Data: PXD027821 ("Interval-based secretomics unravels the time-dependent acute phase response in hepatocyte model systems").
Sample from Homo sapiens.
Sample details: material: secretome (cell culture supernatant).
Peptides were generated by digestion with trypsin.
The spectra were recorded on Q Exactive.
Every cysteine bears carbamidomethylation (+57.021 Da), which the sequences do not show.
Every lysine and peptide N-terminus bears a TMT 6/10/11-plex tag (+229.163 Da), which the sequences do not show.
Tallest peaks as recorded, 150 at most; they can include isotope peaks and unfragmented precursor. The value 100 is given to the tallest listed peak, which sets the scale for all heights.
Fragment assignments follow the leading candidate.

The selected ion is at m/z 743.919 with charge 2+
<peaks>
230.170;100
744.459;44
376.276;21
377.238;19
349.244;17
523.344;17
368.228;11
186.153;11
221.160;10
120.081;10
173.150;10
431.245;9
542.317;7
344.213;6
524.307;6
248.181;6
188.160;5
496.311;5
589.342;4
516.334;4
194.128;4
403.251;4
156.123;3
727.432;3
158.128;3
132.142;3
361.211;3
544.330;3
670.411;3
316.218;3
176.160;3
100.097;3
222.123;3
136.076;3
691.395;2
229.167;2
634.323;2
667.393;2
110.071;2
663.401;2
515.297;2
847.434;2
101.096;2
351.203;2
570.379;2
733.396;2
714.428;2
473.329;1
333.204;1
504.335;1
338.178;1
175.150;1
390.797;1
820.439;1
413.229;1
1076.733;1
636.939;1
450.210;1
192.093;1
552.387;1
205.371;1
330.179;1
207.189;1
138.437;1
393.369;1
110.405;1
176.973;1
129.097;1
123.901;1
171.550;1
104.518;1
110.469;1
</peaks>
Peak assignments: 376.276 (y1 +K); 504.335 (y2 +Q); 667.393 (y3 +Y); 344.213 (b1 +N); 431.245 (b2 +S); 544.330 (b3 +L); 691.395 (b4 +F); 820.439 (b5 +E); 413.229 (b2-H2O); 316.218 (a1); 403.251 (a2); 516.334 (a3); 663.401 (a4); 120.081 (immonium F); 136.076 (immonium Y); 230.170 (intact tag)
Candidates, best first:
#1 NSLFEYQK: confident
Modifications: only the fixed ones | Molecular formula: C63[13C]8H109N13[15N]2O19 | Protein match: Fibrinogen alpha chain (FGA, P02671) | Protein positions: 90-97 | Organism: Homo sapiens | Precursor neutral mass: 1485.823 Da